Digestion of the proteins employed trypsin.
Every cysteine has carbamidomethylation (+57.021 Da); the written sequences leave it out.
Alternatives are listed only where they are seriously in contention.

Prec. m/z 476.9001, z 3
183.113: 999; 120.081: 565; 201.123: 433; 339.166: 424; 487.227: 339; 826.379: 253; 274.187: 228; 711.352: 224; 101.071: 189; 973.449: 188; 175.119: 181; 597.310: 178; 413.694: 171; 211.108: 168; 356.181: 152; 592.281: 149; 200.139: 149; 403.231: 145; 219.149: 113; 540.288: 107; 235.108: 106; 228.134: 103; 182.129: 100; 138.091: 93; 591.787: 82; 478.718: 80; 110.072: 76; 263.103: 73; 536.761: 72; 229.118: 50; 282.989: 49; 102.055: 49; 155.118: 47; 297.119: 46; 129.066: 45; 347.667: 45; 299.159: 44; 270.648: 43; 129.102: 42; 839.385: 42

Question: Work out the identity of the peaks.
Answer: 175.119 is y1 +R | 274.187 is y2 +V | 403.231 is y3 +E | 540.288 is y4 +H | 270.648 is y4++ | 597.310 is y5 +G | 299.159 is y5++ | 711.352 is y6 +N | 356.181 is y6++ | 826.379 is y7 +D | 413.694 is y7++ | 973.449 is y8 +F | 487.227 is y8++ | 536.761 is y9++ +V | 229.118 is b2 +EV | 347.667 is y6-NH3++ | 478.718 is y8-NH3++ | 591.787 is y10-H2O++ | 592.281 is y10-NH3++ | 211.108 is b2-H2O | 339.166 is b3-H2O | 102.055 is a1 | 201.123 is a2 | 200.139 is VQ-CO internal | 228.134 is VQ internal | 235.108 is FD-CO internal | 263.103 is FD internal | 101.071 is imm. Q | 110.072 is imm. H | 120.081 is imm. F

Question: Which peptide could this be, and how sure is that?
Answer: EVQVFDNGHEVR - confident, 99%

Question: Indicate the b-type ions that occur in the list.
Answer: b2.

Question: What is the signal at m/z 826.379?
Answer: m/z 826.379 is identified as y7, representing the last 7 residues (DNGHEVR), charge 1+.

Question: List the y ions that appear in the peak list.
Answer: y1, y2, y3, y4, y5, y6, y7, y8 and y9.

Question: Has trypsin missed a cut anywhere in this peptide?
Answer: None.